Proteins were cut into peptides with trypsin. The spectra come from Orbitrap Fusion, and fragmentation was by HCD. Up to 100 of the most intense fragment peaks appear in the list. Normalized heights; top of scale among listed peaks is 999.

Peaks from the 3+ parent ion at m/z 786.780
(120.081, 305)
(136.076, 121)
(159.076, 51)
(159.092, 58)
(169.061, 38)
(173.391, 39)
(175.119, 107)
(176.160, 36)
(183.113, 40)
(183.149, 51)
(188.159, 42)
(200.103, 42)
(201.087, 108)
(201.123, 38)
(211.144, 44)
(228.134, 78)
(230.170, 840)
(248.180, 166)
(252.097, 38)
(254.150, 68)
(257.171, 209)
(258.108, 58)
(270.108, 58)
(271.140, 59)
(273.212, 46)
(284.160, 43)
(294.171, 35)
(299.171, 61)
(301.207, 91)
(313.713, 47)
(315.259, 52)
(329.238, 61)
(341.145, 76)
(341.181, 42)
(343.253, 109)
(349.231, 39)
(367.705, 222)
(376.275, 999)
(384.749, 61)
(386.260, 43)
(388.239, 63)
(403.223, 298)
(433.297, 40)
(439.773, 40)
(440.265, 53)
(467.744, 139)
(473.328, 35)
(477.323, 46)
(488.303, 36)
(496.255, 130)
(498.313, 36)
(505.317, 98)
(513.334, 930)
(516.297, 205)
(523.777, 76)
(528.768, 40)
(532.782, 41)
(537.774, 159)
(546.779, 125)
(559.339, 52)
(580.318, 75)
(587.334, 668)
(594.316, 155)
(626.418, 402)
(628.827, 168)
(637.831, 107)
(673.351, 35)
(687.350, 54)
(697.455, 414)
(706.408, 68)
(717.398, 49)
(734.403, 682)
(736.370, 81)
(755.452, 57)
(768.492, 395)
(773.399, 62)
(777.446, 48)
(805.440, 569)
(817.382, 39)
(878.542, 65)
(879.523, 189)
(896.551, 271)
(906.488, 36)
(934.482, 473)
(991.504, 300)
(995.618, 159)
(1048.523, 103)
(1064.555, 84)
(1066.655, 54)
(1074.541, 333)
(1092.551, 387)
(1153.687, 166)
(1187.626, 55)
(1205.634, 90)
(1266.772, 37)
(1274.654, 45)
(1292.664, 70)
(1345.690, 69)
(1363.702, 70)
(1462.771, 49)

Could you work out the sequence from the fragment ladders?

Neutral mass 2357.318 Da (precursor m/z 786.780, 3+).

y-ion series, C-terminus onward, starting at 19.018 (water plus a proton):
y1 376.275: +357.257 = K(+229.16)
y2 513.334: +137.059 = H
y3 626.418: +113.084 = L/I
y4 697.455: +71.037 = A
y5 768.492: +71.037 = A
y6 896.551: +128.059 = Q
y7 995.618: +99.067 = V
y8 1066.655: +71.037 = A
y9 1153.687: +87.032 = S
y10 1266.772: +113.085 = L/I
Whole peptide (MH+) minus the last y ion: 1091.55 = a gap of unknown composition

Here is the b series, read from the N-terminus and starting from a proton (1.007):
b1 301.207: +300.200 = A with the terminal +229.16
b2 388.239: +87.032 = S
b3 516.297: +128.058 = Q
b4 587.334: +71.037 = A
b5 734.403: +147.069 = F
b6 805.440: +71.037 = A
b7 934.482: +129.042 = E
b8 991.504: +57.022 = G
b9 1092.551: +101.047 = T
b10 1205.634: +113.083 = L/I
b11 1292.664: +87.030 = S
b12 1363.702: +71.038 = A
b13 1462.771: +99.069 = V

Spectrum assigned to [+229.1629]-ASQAFAEGTISAVQAALHK[+229.1629] (calc. 2357.311 Da). Caveat: nothing in these steps tells L from I.

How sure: 99%
Assigned peaks: 120.081: imm F, 159.076: GT internal, 183.113: IS-H2O internal, 200.103: QA internal, 201.087: AE internal, 201.123: IS internal, 228.134: VQ internal, 230.170: whole tag, 257.171: y2++, 258.108: AEG internal, 271.140: QAA internal, 273.212: a1+, 299.171: AVQ internal, 301.207: b1+, 313.713: y3++, 349.231: y4++, 376.275: y1+, 384.749: y5++, 388.239: b2+, 440.265: y6-NH3++, 488.303: a3+, 498.313: y7++, 513.334: y2+, 516.297: b3+, 559.339: a4+, 587.334: b4+, 626.418: y3+, 697.455: y4+, 706.408: a5+, 734.403: b5+, 768.492: y5+, 777.446: y13++, 805.440: b6+, 879.523: y6-NH3+, 896.551: y6+, 906.488: a7+, 934.482: b7+, 991.504: b8+, 995.618: y7+, 1064.555: a9+, 1066.655: y8+, 1074.541: b9-H2O+, 1092.551: b9+, 1153.687: y9+, 1187.626: b10-H2O+, 1205.634: b10+, 1266.772: y10+, 1274.654: b11-H2O+, 1292.664: b11+, 1345.690: b12-H2O+, 1363.702: b12+, 1462.771: b13+